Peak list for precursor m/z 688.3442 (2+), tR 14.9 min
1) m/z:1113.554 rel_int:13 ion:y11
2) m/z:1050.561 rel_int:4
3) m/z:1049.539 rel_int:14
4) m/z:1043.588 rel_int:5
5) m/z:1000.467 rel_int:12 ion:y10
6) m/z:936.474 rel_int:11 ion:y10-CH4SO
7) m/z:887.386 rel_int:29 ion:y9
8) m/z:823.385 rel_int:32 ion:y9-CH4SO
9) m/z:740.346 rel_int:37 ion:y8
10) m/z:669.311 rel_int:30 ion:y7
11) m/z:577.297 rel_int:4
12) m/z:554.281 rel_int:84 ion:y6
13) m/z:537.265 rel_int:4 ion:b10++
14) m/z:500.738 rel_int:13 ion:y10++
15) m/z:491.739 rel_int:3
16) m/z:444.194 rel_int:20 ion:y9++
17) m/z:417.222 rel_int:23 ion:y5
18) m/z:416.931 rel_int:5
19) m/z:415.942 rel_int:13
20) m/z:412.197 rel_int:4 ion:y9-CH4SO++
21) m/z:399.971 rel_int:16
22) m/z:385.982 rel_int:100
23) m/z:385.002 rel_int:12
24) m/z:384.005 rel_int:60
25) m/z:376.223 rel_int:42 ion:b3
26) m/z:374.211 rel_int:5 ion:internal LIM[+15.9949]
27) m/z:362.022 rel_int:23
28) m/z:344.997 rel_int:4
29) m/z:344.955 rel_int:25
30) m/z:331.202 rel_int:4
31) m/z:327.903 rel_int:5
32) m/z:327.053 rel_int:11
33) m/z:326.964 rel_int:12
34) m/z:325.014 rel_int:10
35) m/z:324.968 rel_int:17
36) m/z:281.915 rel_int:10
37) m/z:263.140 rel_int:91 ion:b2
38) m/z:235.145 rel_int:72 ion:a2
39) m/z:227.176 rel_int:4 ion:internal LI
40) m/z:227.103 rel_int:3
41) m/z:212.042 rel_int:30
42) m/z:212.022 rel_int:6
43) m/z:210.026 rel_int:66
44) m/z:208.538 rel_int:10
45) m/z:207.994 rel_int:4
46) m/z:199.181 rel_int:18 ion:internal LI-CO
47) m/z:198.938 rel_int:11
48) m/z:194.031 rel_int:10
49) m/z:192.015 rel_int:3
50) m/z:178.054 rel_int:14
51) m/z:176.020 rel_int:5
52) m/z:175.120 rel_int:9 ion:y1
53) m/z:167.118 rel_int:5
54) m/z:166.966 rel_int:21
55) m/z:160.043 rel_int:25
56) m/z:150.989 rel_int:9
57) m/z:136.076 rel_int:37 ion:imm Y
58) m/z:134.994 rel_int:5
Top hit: YVLIM[+15.9949]AN[+0.9840]HGGGAR (confident)
PTMs: oxidation on M5 and deamidation on N7
Error: +1.8 ppm
Cleavages seen: 9 of 12
Measured neutral mass: 1374.674 Da

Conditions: The digestion used trypsin. The mass spectrometer used was Q Exactive HF, with HCD as the fragmentation method.